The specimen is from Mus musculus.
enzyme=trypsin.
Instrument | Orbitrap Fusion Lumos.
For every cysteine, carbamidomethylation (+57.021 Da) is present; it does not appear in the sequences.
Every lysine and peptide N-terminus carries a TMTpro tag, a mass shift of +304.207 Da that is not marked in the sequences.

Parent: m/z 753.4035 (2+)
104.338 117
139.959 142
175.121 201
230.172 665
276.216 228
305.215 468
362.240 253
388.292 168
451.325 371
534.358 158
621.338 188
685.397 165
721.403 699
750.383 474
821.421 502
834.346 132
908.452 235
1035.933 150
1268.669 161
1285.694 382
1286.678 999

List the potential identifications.
GMQEASM(+15.99)K
Certainty: 0.99

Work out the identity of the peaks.
451.325: y1 +K | 685.397: y3 +SM(+15.99) | 362.240: b1 +G | 621.338: b3 +MQ | 750.383: b4 +E | 821.421: b5 +A | 908.452: b6 +S | 534.358: y2-CH4SO | 721.403: prec-CH4SO 2+ | 305.215: cleaved tag

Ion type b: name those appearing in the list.
b1, b3, b4, b5 and b6.

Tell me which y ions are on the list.
y1 and y3.

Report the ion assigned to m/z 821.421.
m/z 821.421 is due to b5, that is, the first 5 residues (GMQEA), charge 1+.

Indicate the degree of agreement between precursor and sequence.
Compared with the calculated m/z (753.4010), the error amounts to +3.3 ppm.